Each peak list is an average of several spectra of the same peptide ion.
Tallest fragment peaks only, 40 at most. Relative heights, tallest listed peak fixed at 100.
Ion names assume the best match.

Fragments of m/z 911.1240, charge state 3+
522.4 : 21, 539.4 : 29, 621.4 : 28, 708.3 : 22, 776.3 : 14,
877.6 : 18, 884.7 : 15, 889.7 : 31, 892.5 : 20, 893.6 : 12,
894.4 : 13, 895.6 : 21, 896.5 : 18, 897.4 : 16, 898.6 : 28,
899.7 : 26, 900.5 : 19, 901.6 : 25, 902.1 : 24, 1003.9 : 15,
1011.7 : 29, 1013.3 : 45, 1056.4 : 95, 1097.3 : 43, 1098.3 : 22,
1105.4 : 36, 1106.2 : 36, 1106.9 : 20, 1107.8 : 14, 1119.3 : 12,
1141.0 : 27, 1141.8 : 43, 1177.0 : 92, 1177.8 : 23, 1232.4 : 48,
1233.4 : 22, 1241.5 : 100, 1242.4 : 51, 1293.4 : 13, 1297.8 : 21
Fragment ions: 539.4 = y4 | 776.3 = y13++ | 1056.4 = y18++ | 1105.4 = y19++ | 1141.0 = y20++ | 1177.0 = y21++ | 1241.5 = y22++ | 1297.8 = y23++ | 522.4 = b5 | 621.4 = b6 | 708.3 = b7 | 1097.3 = b20++ | 1293.4 = b23++ or b12
Suggested sequence: HLEAAVSPPYDIADLERSLDTYQK, probability 90%
Elemental formula: C121H187N31O41
Calculated monoisotopic mass: 2730.3501 Da
Bonds covered: 9 of 23
Stretches of unproven order: P8-D11, I12-D20, T21-K24

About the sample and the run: Sampled organism(s): Rattus norvegicus. Which fragmentation method? CID. Fragment m/z values are accurate only to about 0.5.